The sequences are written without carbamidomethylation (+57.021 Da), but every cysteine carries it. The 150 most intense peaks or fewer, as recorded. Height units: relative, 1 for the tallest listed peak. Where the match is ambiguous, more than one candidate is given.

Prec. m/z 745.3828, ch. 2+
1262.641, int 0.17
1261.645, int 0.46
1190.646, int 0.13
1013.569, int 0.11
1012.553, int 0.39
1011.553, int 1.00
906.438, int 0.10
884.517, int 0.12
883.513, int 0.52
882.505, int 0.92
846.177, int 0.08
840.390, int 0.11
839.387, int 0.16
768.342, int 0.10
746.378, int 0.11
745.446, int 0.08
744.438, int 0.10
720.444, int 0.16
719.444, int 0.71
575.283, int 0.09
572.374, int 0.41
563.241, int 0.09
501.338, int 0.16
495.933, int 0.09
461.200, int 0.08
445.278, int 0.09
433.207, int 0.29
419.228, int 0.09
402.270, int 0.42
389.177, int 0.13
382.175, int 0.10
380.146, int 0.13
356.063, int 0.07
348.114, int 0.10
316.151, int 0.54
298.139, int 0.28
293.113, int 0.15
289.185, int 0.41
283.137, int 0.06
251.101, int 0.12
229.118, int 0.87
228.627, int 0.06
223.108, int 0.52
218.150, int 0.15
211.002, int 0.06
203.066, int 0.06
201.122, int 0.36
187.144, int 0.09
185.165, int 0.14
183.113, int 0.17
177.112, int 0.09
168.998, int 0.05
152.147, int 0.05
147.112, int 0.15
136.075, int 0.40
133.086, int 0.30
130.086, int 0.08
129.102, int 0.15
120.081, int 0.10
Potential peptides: {"LDSYEYFAVLAAK": 0.99}
Modifications: none; Precursor mass error: +0.7 ppm; Share of listed intensity explained: 76%; Cleavages seen: 11 of 12; Organism: Homo sapiens; Neutral mass: 1488.751 Da
Interpreted peaks:
m/z 120.081: F immonium
m/z 129.102: y1-18
m/z 130.086: y1-17
m/z 136.075: Y immonium
m/z 147.112: y1
m/z 201.122: a2
m/z 203.066: internal DS
m/z 218.150: y2
m/z 223.108: internal SY-28
m/z 229.118: b2
m/z 251.101: internal SY
m/z 289.185: y3
m/z 293.113: internal YE
m/z 298.139: b3-18
m/z 316.151: b3
m/z 380.146: internal SYE
m/z 382.175: internal YFA
m/z 402.270: y4
m/z 461.200: b4-18
m/z 501.338: y5
m/z 572.374: y6
m/z 719.444: y7
m/z 720.444: y7 isotope
m/z 882.505: y8
m/z 883.513: y8 isotope
m/z 884.517: y8 2nd isotope
m/z 1011.553: y9
m/z 1012.553: y9 isotope
m/z 1261.645: y11
m/z 1262.641: y11 isotope

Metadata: The biological source of the sample is Homo sapiens. Fragmentation used: HCD.